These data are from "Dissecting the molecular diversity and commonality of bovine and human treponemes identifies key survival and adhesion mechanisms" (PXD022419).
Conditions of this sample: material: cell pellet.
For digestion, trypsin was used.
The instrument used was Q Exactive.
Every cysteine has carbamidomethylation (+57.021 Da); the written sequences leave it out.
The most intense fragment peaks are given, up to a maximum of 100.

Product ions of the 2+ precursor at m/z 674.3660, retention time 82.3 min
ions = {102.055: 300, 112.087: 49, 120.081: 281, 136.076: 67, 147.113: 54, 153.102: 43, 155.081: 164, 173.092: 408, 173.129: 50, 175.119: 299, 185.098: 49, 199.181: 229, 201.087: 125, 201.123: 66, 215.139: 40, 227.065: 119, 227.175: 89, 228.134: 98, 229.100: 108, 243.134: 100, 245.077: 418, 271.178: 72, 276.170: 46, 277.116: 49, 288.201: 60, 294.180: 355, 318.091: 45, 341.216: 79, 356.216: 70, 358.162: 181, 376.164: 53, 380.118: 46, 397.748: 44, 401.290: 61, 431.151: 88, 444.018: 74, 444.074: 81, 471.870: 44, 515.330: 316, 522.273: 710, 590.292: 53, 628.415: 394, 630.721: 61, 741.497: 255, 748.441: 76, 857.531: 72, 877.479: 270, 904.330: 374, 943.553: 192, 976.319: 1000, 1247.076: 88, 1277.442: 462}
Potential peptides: {"EDLIELLPMFK": 0.99}
Mods: none; Theoretical neutral mass: 1346.7156 Da; Mass error: +1.4 ppm; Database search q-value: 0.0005
Ion assignments:
147.113,y1+
294.180,y2+
522.273,y4+
748.441,y6+
877.479,y7+
245.077,b2+
358.162,b3+
276.170,y2-H2O+
227.065,b2-H2O+
102.055,a1+
356.216,int. LIE
120.081,F immonium